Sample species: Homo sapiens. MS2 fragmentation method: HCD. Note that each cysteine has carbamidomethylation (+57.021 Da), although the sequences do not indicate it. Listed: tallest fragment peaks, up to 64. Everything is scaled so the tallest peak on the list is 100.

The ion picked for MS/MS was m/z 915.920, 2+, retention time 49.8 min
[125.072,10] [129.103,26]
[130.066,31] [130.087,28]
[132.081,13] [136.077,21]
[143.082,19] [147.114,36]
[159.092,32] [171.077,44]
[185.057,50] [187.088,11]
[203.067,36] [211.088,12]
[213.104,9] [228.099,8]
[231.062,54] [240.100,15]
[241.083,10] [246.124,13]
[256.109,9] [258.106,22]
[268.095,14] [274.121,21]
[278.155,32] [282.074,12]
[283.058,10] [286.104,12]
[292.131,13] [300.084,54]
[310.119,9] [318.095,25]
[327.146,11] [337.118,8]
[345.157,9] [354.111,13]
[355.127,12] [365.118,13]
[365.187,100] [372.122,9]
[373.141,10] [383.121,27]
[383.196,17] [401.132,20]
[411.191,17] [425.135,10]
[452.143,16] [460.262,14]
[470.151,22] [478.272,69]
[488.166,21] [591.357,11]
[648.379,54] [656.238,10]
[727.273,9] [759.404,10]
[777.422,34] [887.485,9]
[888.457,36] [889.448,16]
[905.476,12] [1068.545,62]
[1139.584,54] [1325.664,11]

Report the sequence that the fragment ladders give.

Precursor (2+) at m/z 915.920: neutral mass 1829.825 Da.

From the C-terminus, the y series, with water plus one proton (19.018) as its origin:
y1 147.114: +128.096 = K
y2 278.155: +131.041 = M
y3 365.187: +87.032 = S
y4 478.272: +113.085 = L/I
y5 591.357: +113.085 = L/I
y6 648.379: +57.022 = G
y7 777.422: +129.043 = E
y8 905.476: +128.054 = Q
y9 1068.545: +163.069 = Y
y10 1139.584: +71.039 = A
y11 1325.664: +186.080 = W
Last y -> MH+ (whole peptide): 505.17 = a gap, left open

The b series is read from the N-terminus and starts from a proton (1.007):
b2 231.062: +230.055 = possibly D + D
b3 318.095: +87.033 = S

b 318.095 plus y 1325.664 differs from the neutral mass plus two protons by 188.08 = a mass that would fit G + M, or S + T

Reading, N- to C-terminus: (230.055 Da)S(188.08 Da)WAYQEGLLSMK (unresolved stretches are given as masses). L = Leu or Ile.

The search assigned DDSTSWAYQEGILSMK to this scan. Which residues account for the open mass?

Gap 230.055 -> DD (230.054)
Gap 188.08 -> TS (188.080)
Total: 1829.814 Da calculated, 1829.825 Da from the precursor.

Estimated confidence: 99%
Assigned peaks: 129.103 (y1-H2O), 130.087 (y1-NH3), 136.077 (imm Y), 147.114 (y1), 159.092 (imm W), 203.067 (a2), 231.062 (b2), 246.124 (internal-SW-CO), 256.109 (internal-SW-H2O), 274.121 (internal-SW), 278.155 (y2), 292.131 (internal-YQ), 300.084 (b3-H2O), 318.095 (b3), 327.146 (internal-SWA-H2O), 345.157 (internal-SWA), 365.187 (y3), 401.132 (b4-H2O), 460.262 (y4-H2O), 478.272 (y4), 488.166 (b5-H2O), 591.357 (y5), 648.379 (y6), 759.404 (y7-H2O), 777.422 (y7), 888.457 (y8-NH3), 905.476 (y8), 1068.545 (y9), 1139.584 (y10), 1325.664 (y11)